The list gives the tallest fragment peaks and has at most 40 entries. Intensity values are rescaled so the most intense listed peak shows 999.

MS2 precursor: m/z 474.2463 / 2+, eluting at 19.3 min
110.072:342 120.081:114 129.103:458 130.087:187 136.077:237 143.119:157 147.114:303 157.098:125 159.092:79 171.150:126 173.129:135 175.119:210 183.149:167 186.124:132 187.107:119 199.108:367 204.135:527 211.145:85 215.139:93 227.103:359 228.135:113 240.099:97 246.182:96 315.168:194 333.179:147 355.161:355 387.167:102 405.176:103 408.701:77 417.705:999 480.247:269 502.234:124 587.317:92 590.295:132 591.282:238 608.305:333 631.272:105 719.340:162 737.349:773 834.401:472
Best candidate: LPEQFEGK
Est. probability: 99%
Monoisotopic mass: 946.4760 Da
Backbone bonds with an ion: 7 of 7
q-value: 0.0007
Organism: Homo sapiens
Precursor neutral mass: 946.478 Da
Stretches of unproven order: none
Marked peaks:
y7^2+ 417.705
y6 737.349
y2 204.135
y7 834.401
y1-18 129.103
internal PE-28 199.108
internal PE 227.103
internal PEQ 355.161
y5 608.305
y1 147.114
y4 480.247
y5-17 591.282
y3-18 315.168
y1-17 130.087
a2 183.149
y6-18 719.340
y3 333.179
y5-18 590.295
y2-18 186.124
internal PEQF 502.234
y2-17 187.107
immonium F 120.081
internal PEQFE 631.272
internal EQF 405.176
internal EQF-18 387.167
b2 211.145
y7-18^2+ 408.701

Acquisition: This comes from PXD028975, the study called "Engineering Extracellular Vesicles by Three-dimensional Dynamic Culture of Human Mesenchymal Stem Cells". The sample was prepared from Homo sapiens. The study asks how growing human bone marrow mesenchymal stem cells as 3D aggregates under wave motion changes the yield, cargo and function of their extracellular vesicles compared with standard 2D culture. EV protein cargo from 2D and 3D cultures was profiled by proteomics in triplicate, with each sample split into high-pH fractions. Conditions of this sample: strain: primary bone marrow mesenchymal stem cells; material: extracellular vesicles from conditioned medium; treatment: 3D dynamic aggregate culture; medium: alpha-MEM with 10% EV-depleted fetal bovine serum; extract: PEG precipitation, S-trap digest, high pH reversed-phase fractionation. Enzyme: trypsin. Run on Q Exactive HF.